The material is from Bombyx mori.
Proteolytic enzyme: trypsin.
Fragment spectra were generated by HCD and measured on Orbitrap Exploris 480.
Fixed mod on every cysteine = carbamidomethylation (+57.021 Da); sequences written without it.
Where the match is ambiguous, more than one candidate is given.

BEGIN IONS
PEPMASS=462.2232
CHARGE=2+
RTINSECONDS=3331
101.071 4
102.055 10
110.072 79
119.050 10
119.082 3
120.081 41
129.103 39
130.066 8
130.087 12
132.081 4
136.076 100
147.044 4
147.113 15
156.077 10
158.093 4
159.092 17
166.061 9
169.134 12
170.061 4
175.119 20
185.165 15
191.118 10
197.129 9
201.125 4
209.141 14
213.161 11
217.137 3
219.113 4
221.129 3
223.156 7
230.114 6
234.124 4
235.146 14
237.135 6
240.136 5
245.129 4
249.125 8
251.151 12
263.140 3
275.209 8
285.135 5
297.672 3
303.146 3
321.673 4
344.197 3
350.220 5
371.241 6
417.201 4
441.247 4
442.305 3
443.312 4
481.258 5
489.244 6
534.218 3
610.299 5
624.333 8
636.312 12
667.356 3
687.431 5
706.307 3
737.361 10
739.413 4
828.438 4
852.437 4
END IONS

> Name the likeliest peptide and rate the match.
* WTFQADR (confidence 95%)

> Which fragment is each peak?
  175.12 y_1+
  489.24 y_4+
  245.13 y_4++
  636.31 y_5+
  737.36 y_6+
  158.09 y_1-NH3+
  101.07 imm Q
  120.08 imm F
  159.09 imm W

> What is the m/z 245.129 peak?
mz=245.129; ion=y_4++; description=the last 4 residues (QADR), charge 2+

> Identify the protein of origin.
Oligopeptide transporter 1 (A0A8R1WPV0), residues 291 to 297.

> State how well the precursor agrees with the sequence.
The calculated value is m/z 462.2221, and the resulting error is +2.3 ppm.

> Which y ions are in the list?
y1, y4, y5 and y6.